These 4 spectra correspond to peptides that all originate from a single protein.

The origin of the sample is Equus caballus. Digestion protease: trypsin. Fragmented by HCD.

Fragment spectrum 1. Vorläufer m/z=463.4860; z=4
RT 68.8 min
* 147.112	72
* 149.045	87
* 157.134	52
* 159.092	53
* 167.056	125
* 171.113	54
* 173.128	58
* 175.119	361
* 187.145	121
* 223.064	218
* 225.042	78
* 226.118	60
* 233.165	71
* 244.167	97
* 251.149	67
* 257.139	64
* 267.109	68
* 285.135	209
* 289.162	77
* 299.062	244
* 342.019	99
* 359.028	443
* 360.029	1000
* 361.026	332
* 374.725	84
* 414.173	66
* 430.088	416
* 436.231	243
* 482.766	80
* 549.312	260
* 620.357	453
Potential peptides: {"MFHELTQTDKALFNR": 0.99}
Fragment assignments: 175.119 = y1 | 289.162 = y2 | 374.725 = y6 2+ | 436.231 = y3 | 482.766 = y8 2+ | 549.312 = y4 | 620.357 = y5

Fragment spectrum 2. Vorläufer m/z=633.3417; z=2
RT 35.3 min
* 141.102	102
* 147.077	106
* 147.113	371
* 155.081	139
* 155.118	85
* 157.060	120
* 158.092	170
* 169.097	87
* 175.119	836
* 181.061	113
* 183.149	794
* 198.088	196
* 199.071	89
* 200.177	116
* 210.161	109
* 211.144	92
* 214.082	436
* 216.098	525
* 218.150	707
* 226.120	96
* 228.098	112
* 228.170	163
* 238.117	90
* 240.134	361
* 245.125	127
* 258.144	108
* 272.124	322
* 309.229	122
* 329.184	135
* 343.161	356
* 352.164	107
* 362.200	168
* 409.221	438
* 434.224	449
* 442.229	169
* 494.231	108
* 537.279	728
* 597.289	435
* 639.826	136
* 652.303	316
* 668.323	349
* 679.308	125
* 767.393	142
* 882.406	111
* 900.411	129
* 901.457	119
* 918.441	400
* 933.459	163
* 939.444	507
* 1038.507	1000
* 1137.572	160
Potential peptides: {"KVVGDVAYSEAK": 0.99}
Fragment assignments: 147.113 = y1 | 200.177 = a2 | 210.161 = b2-H2O | 211.144 = b2-NH3 | 218.150 = y2 | 228.170 = b2 | 272.124 = int(VGD) | 309.229 = b3-H2O | 329.184 = y3-H2O | 343.161 = int(GDVA) | 434.224 = y4 | 597.289 = y5 | 668.323 = y6 | 767.393 = y7 | 939.444 = y9 | 1038.507 = y10 | 1137.572 = y11

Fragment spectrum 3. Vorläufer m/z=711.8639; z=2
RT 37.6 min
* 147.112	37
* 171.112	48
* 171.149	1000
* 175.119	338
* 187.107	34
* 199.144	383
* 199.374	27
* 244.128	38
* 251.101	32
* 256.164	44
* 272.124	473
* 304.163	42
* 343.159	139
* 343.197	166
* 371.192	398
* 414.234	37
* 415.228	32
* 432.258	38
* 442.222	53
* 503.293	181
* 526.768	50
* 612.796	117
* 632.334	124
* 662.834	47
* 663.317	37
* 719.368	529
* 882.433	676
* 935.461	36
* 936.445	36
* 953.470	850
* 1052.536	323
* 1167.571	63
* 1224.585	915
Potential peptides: {"VVGDVAYSEAKER": 0.99}
Fragment assignments: 171.112 = int(VA) | 171.149 = a2 | 175.119 = y1 | 199.144 = b2 | 251.101 = int(YS) | 256.164 = b3 | 272.124 = int(VGD) | 304.163 = y2 | 343.159 = int(GDVA) | 343.197 = a4 | 371.192 = b4 | 415.228 = y3-NH3 | 432.258 = y3 | 503.293 = y4 | 526.768 = y9 2+ | 612.796 = y11 2+ | 632.334 = y5 | 719.368 = y6 | 882.433 = y7 | 935.461 = y8-H2O | 936.445 = y8-NH3 | 953.470 = y8 | 1052.536 = y9 | 1167.571 = y10 | 1224.585 = y11

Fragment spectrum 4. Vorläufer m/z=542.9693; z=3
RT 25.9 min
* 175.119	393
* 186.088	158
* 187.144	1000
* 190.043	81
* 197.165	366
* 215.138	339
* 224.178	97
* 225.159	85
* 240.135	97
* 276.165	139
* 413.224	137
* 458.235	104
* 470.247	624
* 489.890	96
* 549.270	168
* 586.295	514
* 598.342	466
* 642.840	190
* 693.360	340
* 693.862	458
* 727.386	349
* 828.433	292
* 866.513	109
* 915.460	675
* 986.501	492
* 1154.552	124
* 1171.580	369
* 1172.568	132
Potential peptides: {"KITIGQASTEKGHTR": 0.99}
Fragment assignments: 175.119 = y1 | 186.088 = int(GQ) | 187.144 = int(IT-CO) | 215.138 = int(IT) | 224.178 = b2-H2O | 225.159 = b2-NH3 | 276.165 = y2 | 413.224 = y3 | 458.235 = y8 2+ | 470.247 = y4 | 549.270 = y10-NH3 2+ | 586.295 = y11 2+ | 598.342 = y5 | 642.840 = y12 2+ | 693.360 = y13 2+ | 693.862 = y13 2+ 13C | 727.386 = y6 | 828.433 = y7 | 915.460 = y8 | 986.501 = y9 | 1154.552 = y11-NH3 | 1171.580 = y11

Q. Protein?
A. C-1-tetrahydrofolate synthase, cytoplasmic (MTHFD1, A0A9L0SVF2).

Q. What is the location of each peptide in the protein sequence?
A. KVVGDVAYSEAK (251-262), VVGDVAYSEAKER (252-264), MFHELTQTDKALFNR (464-478), KITIGQASTEKGHTR (543-557).

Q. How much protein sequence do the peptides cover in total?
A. They cover 5% of the protein, 44 of its 941 residues.